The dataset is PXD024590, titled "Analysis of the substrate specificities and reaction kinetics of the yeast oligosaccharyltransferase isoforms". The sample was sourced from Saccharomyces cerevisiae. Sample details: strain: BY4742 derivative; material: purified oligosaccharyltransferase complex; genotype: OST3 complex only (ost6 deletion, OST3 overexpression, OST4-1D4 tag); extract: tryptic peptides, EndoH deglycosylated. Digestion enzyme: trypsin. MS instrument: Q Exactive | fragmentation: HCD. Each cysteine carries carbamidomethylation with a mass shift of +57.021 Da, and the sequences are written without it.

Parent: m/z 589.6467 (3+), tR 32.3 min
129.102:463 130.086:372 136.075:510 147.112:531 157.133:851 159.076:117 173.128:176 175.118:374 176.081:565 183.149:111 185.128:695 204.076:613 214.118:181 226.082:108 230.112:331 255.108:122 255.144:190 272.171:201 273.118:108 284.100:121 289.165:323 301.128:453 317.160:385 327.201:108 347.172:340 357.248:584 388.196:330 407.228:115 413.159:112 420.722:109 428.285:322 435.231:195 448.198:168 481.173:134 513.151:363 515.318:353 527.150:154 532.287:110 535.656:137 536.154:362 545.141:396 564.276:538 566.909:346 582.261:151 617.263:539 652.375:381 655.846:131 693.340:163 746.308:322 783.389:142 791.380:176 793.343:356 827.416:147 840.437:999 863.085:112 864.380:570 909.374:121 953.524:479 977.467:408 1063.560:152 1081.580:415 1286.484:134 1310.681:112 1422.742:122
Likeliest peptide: IASGQTQQIGMHSAPIK - 0.99
Formula: C75H127N23O24S
Share of listed intensity explained: 40%
Cleavages seen: 11 of 16
Protein's organism: Saccharomyces cerevisiae
Specificity: one end was not made by the enzyme
Residues whose order the peaks leave open: S3-Q5, T6-Q7, G10-M11, P15-I16
Fragment ions:
147.112,y1
357.248,y3
428.285,y4
515.318,y5
652.375,y6
840.437,y8
420.722,y8^2
953.524,y9
1081.580,y10
1310.681,y12
655.846,y12^2
827.416,y16^2
185.128,b2
129.102,y1-H2O
130.086,y1-NH3
1063.560,y10-H2O
532.287,y10-H2O^2
783.389,y15-NH3^2
157.133,a2
255.108,internal SGQ-H2O
273.118,internal SGQ
413.159,internal GMHS